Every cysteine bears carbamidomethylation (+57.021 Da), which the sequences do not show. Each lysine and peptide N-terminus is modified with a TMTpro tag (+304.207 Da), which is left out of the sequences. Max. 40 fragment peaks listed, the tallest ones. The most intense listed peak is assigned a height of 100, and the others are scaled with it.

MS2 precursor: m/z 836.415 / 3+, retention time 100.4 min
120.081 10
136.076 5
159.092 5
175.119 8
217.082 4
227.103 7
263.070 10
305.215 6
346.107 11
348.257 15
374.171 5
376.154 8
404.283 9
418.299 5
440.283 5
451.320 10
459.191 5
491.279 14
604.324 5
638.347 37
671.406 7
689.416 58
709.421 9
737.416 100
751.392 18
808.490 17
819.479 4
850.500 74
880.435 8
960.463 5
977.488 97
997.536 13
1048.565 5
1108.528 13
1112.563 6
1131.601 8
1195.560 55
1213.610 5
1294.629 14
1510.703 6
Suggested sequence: ADFVLM(ox)DTVSMPEFMANLR (confidence 99%)
Mods: oxidation on M6
Monoisotopic mass: 2506.2231 Da
Cleavages seen: 14 of 18
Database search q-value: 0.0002
Protein: Unconventional myosin-Id (Myo1d, Q63357)
Taxon: Rattus norvegicus
Precursor neutral mass: 2506.223 Da
Stretches of unproven order: A1-D2, M15-L18
Identified fragments: imm. F (120.081); y1 (175.119); int(DT) (217.082); int(PE) (227.103); int(M(ox)D) (263.070); tag ion (305.215); a1 (348.257); int(PEF) (374.171); int(LM(ox)D) (376.154); b2 (491.279); y5 (604.324); b3 (638.347); a4 (709.421); b4 (737.416); y6 (751.392); b5 (850.500); y7 (880.435); y8-NH3 (960.463); y8 (977.488); b6 (997.536); b7-CH4SO (1048.565); y9 (1108.528); b7 (1112.563); y10 (1195.560); b8 (1213.610); y11 (1294.629); y13 (1510.703)

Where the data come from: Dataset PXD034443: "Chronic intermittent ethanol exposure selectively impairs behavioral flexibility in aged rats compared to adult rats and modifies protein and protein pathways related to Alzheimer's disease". The sample derives from Rattus norvegicus. Conditions of this sample: material: hippocampus; time: aged (70 weeks old at start); tmt mix: ethanol gavage and water gavage rats; fraction: 7. Enzymatic digestion was performed using trypsin. Data acquired on Q Exactive HF.